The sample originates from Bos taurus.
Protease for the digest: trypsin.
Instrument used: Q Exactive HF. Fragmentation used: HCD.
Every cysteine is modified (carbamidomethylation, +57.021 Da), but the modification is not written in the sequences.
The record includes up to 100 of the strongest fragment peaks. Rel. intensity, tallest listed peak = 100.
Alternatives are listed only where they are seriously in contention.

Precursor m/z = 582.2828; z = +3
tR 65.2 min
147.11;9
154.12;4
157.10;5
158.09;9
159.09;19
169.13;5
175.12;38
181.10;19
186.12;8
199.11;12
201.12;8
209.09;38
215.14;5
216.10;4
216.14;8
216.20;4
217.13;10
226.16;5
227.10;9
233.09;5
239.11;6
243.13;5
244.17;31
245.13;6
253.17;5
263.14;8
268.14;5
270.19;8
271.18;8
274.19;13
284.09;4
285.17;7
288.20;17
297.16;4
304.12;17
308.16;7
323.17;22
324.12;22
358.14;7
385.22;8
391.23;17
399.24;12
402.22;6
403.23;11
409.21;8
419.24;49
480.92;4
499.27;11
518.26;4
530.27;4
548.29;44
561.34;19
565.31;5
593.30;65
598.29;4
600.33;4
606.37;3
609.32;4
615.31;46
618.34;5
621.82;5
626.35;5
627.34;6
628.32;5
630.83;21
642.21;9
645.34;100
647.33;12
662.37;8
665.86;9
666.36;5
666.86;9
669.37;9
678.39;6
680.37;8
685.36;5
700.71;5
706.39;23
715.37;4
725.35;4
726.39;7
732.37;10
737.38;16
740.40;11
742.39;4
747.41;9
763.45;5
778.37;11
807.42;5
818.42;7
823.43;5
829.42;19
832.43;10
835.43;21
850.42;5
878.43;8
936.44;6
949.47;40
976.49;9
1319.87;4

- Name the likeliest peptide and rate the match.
  HTLFFYSAYPDEVR, secure, 99%

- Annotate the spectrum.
  158.09: y1-17 | 175.12: y1 | 239.11: b2 | 274.19: y2 | 308.16: y5^2 | 385.22: y3-18 | 403.23: y3 | 499.27: b4 | 518.26: y4 | 598.29: y5-17 | 615.31: y5 | 628.32: b5-18 | 778.37: y6 | 878.43: b7-18 | 936.44: y8 | 949.47: b8-18
Looks chimeric with: EPDLRLENVQRFPSPEMIR, 4+, precursor 582.30. Ions: 227.10: b2 | 288.20: y2 | 419.24: y3 | 548.29: y4 | 645.34: y5 | 732.37: y6 | 829.42: y7 | 976.49: y8